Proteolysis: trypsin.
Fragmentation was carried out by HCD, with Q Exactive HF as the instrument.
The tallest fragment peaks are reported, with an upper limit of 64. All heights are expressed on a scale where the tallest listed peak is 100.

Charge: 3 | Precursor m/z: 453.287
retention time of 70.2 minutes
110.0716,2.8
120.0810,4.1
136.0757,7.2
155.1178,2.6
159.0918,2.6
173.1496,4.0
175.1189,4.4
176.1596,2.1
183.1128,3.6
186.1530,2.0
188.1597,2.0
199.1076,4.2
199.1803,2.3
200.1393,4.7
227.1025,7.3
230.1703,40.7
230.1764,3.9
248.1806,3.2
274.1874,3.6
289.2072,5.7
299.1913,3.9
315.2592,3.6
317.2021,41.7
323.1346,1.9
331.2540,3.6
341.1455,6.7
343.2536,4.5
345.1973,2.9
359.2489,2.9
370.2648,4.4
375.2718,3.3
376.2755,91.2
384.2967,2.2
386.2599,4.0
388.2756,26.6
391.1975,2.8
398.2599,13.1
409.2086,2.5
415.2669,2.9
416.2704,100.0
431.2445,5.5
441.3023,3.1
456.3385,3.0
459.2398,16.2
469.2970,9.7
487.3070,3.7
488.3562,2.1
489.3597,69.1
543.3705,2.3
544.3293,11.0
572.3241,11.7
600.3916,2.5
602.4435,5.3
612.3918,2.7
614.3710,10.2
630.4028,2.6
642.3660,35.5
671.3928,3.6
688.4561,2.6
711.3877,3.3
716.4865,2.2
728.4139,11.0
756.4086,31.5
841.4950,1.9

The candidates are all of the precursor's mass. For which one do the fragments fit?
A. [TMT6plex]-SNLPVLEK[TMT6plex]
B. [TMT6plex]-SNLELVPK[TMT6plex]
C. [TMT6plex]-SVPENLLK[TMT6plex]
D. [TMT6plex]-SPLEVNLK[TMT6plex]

C = [TMT6plex]-SVPENLLK[TMT6plex]. Matching b and y ions: 4 for A, 4 for B, 8 for C and 3 for D.

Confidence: almost certain
Matched peaks:
376.28  y1 +K[TMT6plex]
489.36  y2 +L
602.44  y3 +L
716.49  y4 +N
317.20  b1 +[TMT6plex]-S
416.27  b2 +V
642.37  b4 +PE
756.41  b5 +N
359.25  y1-NH3
398.26  b2-H2O
289.21  a1
388.28  a2
614.37  a4
728.41  a5
199.11  int(PE-CO)
227.10  int(PE)
323.13  int(PEN-H2O)
341.15  int(PEN)
230.17  cleaved tag